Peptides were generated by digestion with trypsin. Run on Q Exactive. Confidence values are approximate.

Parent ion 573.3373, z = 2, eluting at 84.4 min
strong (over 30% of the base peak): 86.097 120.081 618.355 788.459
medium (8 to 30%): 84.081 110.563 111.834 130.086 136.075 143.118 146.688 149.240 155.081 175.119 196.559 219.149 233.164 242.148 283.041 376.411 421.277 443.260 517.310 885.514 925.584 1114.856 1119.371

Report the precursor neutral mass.
1144.660 Da, calculated as (m/z − 1.00728) × 2.

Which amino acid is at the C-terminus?
Arginine [R].

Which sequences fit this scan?
LFPGITAATVR [99%]

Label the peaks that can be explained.
175.119  y1
517.310  y5
618.355  y6
788.459  y8
885.514  y9
443.260  y9++
233.164  a2
155.081  internal PG
86.097  imm L/I
120.081  imm F

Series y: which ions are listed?
y1, y5, y6, y8 and y9.

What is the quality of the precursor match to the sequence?
The theoretical m/z is 573.3375, which gives an error of -0.3 ppm.

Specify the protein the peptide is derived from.
asparaginase (ASPG, A0A671UXT4), residues 314 to 324.

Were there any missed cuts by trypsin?
No site was missed.